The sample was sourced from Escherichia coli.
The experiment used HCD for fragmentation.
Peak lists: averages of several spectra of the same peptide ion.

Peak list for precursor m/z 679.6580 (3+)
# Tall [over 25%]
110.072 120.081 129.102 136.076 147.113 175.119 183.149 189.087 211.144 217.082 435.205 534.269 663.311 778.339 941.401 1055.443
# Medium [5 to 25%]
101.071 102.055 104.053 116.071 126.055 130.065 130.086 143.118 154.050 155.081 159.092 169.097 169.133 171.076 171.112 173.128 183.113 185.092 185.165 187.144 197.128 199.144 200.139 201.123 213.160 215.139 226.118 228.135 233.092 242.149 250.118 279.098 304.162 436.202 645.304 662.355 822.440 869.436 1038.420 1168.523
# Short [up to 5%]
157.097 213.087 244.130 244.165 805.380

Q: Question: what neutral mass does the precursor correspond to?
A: Multiplying (m/z − 1.00728) by 3 gives a neutral mass of 2035.952 Da.

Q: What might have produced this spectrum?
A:
1) SEPIK(carb)GDVLNYDEVMER: 90%
2) (carb)-SEPIKGDVLNYDEVMER: 10%

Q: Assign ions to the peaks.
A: {"imm(E)": 102.055, "imm(M)": 104.053, "imm(Y)": 136.076, "y1": 175.119, "PI-CO internal": 183.149, "VL-CO internal": 185.165, "a2": 189.087, "LN-CO internal": 200.139, "PI internal": 211.144, "VL internal": 213.160, "b2": 217.082, "LN internal": 228.135, "YD internal": 279.098, "y2": 304.162, "y3": 435.205, "y3 iso1": 436.202, "y4": 534.269, "y5-H2O": 645.304, "y5": 663.311, "y6": 778.339, "b8": 869.436, "y7": 941.401, "y8-NH3": 1038.420, "y8": 1055.443, "y9": 1168.523}

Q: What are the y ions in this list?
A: y1, y2, y3, y4, y5, y6, y7, y8 and y9.